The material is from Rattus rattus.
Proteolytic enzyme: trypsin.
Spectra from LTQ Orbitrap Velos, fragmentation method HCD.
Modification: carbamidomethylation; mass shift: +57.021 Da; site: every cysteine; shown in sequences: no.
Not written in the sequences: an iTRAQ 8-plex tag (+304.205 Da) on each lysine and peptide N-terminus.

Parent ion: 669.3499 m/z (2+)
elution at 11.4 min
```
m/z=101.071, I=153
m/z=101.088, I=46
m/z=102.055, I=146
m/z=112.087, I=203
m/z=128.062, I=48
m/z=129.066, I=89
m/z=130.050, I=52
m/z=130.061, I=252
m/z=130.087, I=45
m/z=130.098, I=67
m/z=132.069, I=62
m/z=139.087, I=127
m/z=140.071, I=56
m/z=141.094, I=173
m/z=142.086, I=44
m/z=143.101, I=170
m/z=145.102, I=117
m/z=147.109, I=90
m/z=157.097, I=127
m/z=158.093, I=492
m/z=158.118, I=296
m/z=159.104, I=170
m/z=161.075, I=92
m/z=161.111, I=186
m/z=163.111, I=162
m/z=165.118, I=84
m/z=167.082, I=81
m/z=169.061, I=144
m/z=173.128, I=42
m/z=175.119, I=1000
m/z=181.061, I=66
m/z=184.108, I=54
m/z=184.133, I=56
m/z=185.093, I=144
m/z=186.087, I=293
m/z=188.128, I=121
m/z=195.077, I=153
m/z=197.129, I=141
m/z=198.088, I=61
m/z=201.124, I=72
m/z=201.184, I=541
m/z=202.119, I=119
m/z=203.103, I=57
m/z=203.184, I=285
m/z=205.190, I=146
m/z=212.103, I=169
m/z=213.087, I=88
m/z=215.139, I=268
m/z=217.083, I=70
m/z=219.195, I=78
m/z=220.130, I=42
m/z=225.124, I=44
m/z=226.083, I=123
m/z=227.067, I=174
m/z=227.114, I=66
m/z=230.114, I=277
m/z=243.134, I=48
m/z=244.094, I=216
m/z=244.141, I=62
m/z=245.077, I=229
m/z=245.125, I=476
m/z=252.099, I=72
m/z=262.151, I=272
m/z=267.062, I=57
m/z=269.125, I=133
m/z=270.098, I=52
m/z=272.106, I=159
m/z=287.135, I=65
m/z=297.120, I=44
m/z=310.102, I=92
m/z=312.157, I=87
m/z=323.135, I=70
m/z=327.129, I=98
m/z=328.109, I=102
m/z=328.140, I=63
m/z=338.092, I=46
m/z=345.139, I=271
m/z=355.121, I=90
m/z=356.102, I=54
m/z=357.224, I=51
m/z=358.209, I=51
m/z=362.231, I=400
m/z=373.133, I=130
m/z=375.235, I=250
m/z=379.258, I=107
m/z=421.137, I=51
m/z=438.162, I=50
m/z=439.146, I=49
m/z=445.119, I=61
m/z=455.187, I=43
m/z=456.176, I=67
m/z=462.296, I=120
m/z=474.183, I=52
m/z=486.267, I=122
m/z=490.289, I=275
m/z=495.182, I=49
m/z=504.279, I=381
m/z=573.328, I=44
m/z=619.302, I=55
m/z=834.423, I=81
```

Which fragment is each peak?
y1 at 175.119; y2 at 262.151; y3 at 375.235; y4 at 504.279; y5 at 619.302; b1 at 362.231; b2 at 490.289; b5 at 834.423; y1-17 at 158.093; y2-18 at 244.141; y2-17 at 245.125; y3-18 at 357.224; y3-17 at 358.209; y4-18 at 486.267; b3-18 at 573.328; a2 at 462.296; internal TQD-18 at 327.129; internal TQD at 345.139; internal QDE-18 at 355.121; internal QDE at 373.133; internal TQDE at 474.183; immonium Q at 101.071; immonium E at 102.055; immonium R-17 at 112.087

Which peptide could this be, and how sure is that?
GQTQDEISR [very high, 99%]

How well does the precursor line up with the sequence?
The calculated m/z is 669.3518, so the error is -2.8 ppm.

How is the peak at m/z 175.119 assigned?
Peak m/z 175.119 -> y1: the last residue (R), charge 1+.

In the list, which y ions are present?
y1, y2, y3, y4 and y5.